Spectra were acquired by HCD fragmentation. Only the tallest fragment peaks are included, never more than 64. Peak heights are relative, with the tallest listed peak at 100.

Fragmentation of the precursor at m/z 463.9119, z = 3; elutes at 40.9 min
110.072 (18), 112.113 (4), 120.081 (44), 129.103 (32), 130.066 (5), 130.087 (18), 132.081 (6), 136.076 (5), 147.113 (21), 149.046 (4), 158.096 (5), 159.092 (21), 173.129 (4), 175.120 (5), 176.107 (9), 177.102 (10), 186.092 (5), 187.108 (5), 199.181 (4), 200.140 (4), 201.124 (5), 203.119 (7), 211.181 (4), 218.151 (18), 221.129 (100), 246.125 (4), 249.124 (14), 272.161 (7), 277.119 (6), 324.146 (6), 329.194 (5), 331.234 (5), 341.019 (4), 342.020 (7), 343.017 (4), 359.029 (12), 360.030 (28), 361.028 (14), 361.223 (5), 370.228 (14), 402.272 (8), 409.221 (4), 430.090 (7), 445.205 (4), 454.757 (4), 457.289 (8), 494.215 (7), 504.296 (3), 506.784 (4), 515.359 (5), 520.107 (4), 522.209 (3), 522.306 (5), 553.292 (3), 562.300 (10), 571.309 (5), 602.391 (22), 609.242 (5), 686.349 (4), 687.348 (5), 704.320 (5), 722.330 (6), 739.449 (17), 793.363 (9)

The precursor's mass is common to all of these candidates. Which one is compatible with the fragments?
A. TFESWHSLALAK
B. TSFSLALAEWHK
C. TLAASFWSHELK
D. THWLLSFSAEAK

A, that is, TFESWHSLALAK. Matched b and y ions: 11 for A, 1 for B, 1 for C and 2 for D.

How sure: confident, 99%
Assigned peaks: 147.113 is y1, 218.151 is y2, 331.234 is y3, 402.272 is y4, 515.359 is y5, 602.391 is y6, 739.449 is y7, 370.228 is y7²⁺, 506.784 is y9²⁺, 571.309 is y10²⁺, 249.124 is b2, 129.103 is y1-H2O, 130.087 is y1-NH3, 200.140 is y2-H2O, 201.124 is y2-NH3, 361.223 is y7-H2O²⁺, 454.757 is y8-NH3²⁺, 562.300 is y10-H2O²⁺, 221.129 is a2, 272.161 is int(SLA), 277.119 is int(FE), 324.146 is int(WH), 409.221 is int(HSLA), 110.072 is Imm-H, 120.081 is Imm-F, 159.092 is Imm-W